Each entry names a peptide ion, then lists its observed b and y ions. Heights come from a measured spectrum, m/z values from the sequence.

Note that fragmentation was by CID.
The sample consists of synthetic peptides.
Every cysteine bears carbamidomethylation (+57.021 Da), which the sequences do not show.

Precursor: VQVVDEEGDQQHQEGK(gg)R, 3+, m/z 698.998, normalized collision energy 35
[
934.430 (100) (y15^2)
884.896 (96) (y14^2)
835.362 (29) (y13^2)
228.134 (12) (b2)
648.806 (12) (y10^2)
327.203 (11) (b3)
777.848 (11) (y12^2)
713.327 (4) (y11^2)
426.271 (3) (b4)
562.781 (3) (y8^2)
620.295 (2) (y9^2)
670.341 (2) (b6)
799.383 (2) (b7)
434.723 (1) (y6^2)
474.278 (1) (y3)
541.298 (1) (b5)
731.379 (1) (y5)
998.459 (1) (y16^2)
]

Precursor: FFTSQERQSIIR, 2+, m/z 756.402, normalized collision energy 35
[
1337.685 (100) (b11)
616.378 (62) (y5)
1224.601 (47) (b10)
386.743 (38) (y6^2)
772.479 (33) (y6)
488.319 (27) (y4)
896.426 (24) (b7)
558.810 (22) (y9^2)
295.144 (20) (b2)
609.333 (19) (y10^2)
1111.517 (15) (b9)
740.325 (13) (b6)
1024.485 (13) (b8)
396.192 (11) (b3)
401.287 (11) (y3)
682.868 (10) (y11^2)
288.203 (9) (y2)
556.262 (7) (b9^2)
901.521 (6) (y7)
1217.660 (6) (y10)
451.264 (5) (y7^2)
483.224 (5) (b4)
515.294 (5) (y8^2)
612.804 (4) (b10^2)
669.346 (4) (b11^2)
611.282 (3) (b5)
512.746 (2) (b8^2)
1029.580 (2) (y8)
1116.612 (2) (y9)
]

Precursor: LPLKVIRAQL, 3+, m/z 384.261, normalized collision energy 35
[
519.345 (100) (y9^2)
510.340 (45) (b9^2)
470.819 (26) (y8^2)
211.144 (3) (b2)
414.277 (3) (y7^2)
699.451 (3) (y6)
132.102 (2) (y1)
331.198 (2) (y3)
350.229 (2) (y6^2)
410.792 (2) (b7^2)
487.299 (2) (y4)
600.383 (2) (y5)
446.311 (1) (b8^2)
452.323 (1) (b4)
]

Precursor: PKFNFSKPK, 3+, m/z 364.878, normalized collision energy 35
[
459.293 (100) (y4)
434.240 (65) (y7^2)
498.287 (52) (y8^2)
226.155 (35) (b2)
303.684 (35) (y5^2)
425.235 (29) (b7^2)
244.166 (23) (y2)
606.361 (16) (y5)
317.671 (13) (b5^2)
147.113 (10) (y1)
372.261 (10) (y3)
373.223 (10) (b3)
473.761 (10) (b8^2)
487.266 (10) (b4)
721.367 (6) (b6)
849.462 (6) (b7)
230.150 (3) (y4^2)
]

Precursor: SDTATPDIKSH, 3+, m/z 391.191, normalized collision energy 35
[
485.254 (100) (y9^2)
242.648 (62) (y4^2)
399.211 (38) (y7^2)
203.066 (24) (b2)
476.199 (24) (b5)
434.730 (22) (y8^2)
243.109 (19) (y2)
348.687 (8) (y6^2)
304.114 (5) (b3)
375.151 (5) (b4)
542.767 (5) (y10^2)
300.161 (3) (y5^2)
371.204 (3) (y3)
696.367 (3) (y6)
]

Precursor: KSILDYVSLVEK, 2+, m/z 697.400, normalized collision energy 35
[
1265.699 (100) (y11)
674.408 (99) (y6)
837.472 (75) (y7)
589.837 (72) (y10^2)
952.499 (60) (y8)
1065.583 (59) (y9)
557.329 (50) (b5)
1019.577 (42) (b9)
1247.688 (42) (b11)
1178.667 (36) (y10)
1118.646 (35) (b10)
575.340 (34) (y5)
633.353 (34) (y11^2)
819.461 (24) (b7)
442.302 (23) (b4)
720.393 (19) (b6)
488.308 (18) (y4)
624.348 (17) (b11^2)
276.155 (13) (y2)
375.224 (12) (y3)
510.292 (11) (b9^2)
906.493 (11) (b8)
559.826 (10) (b10^2)
453.750 (8) (b8^2)
329.218 (7) (b3)
533.295 (5) (y9^2)
216.134 (3) (b2)
410.234 (3) (b7^2)
]

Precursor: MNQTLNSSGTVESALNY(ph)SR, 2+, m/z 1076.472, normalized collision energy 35
[
890.377 (100) (y7)
1019.419 (100) (y8)
1564.664 (70) (y14)
732.308 (69) (y5)
619.224 (67) (y4)
1276.557 (63) (y11)
1118.488 (50) (y9)
1363.589 (50) (y12)
803.345 (47) (y6)
1450.621 (47) (y13)
505.181 (33) (y3)
1133.526 (25) (b11)
702.324 (24) (b6)
588.281 (23) (b5)
1262.568 (23) (b12)
1219.535 (22) (y10)
953.931 (18) (y17^2)
1533.721 (18) (b15)
1034.457 (16) (b10)
876.388 (15) (b8)
1010.952 (15) (y18^2)
789.356 (14) (b7)
1420.637 (13) (b14)
1677.748 (13) (y15)
1778.796 (10) (y16)
933.409 (9) (b9)
1349.600 (8) (b13)
559.748 (7) (y9^2)
682.298 (7) (y12^2)
475.197 (6) (b4)
1647.764 (6) (b16)
1977.826 (6) (b18)
638.782 (5) (y11^2)
725.814 (5) (y13^2)
782.836 (5) (y14^2)
1890.794 (5) (b17)
374.149 (4) (b3)
839.378 (4) (y15^2)
610.271 (1) (y10^2)
]

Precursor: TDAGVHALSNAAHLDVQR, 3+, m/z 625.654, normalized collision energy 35
[
716.376 (100) (y13^2)
767.416 (29) (y6)
384.212 (27) (y6^2)
402.246 (27) (y3)
517.273 (27) (y4)
829.940 (27) (y16^2)
512.270 (22) (y9^2)
612.328 (22) (y11^2)
647.847 (22) (y12^2)
794.421 (22) (y15^2)
581.268 (16) (b6)
737.358 (16) (b15^2)
555.786 (14) (y10^2)
1108.538 (14) (b12)
630.357 (12) (y5)
765.389 (12) (b8)
838.453 (10) (y7)
444.209 (8) (b5)
519.254 (8) (b11^2)
652.305 (8) (b7)
345.140 (6) (b4)
419.730 (6) (y7^2)
679.844 (6) (b14^2)
1110.565 (6) (y10)
217.082 (4) (b2)
483.736 (4) (b10^2)
786.892 (4) (b16^2)
850.921 (4) (b17^2)
852.421 (4) (b9)
887.453 (4) (y17^2)
1037.501 (4) (b11)
288.119 (2) (b3)
303.178 (2) (y2)
383.198 (2) (b8^2)
426.714 (2) (b9^2)
909.490 (2) (y8)
966.464 (2) (b10)
]

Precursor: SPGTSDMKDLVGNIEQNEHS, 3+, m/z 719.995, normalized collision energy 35
[
743.295 (100) (y6)
708.345 (66) (b14^2)
1027.444 (57) (y9)
987.447 (49) (y18^2)
908.413 (41) (y16^2)
856.380 (33) (y7)
651.803 (32) (b13^2)
614.253 (26) (y5)
970.422 (22) (y8)
958.936 (18) (y17^2)
620.302 (17) (y11^2)
1131.535 (16) (b11)
676.261 (15) (b7)
486.194 (14) (y4)
566.271 (14) (b11^2)
807.383 (13) (y14^2)
1032.467 (13) (b10)
772.867 (12) (b15^2)
516.737 (11) (b10^2)
514.226 (10) (y9^2)
594.782 (10) (b12^2)
545.220 (9) (b6)
836.896 (9) (b16^2)
864.896 (9) (y15^2)
919.383 (8) (b9)
563.760 (7) (y10^2)
343.161 (6) (b4)
1126.512 (6) (y10)
1188.557 (6) (b12)
485.715 (5) (y8^2)
677.815 (5) (y12^2)
804.356 (5) (b8)
1026.968 (5) (b19^2)
243.109 (4) (y2)
372.151 (4) (y3)
428.693 (4) (y7^2)
741.863 (4) (y13^2)
893.917 (4) (b17^2)
430.193 (3) (b5)
460.195 (3) (b9^2)
1035.974 (3) (y19^2)
1302.599 (3) (b13)
242.114 (2) (b3)
307.630 (1) (y5^2)
1239.596 (1) (y11)
]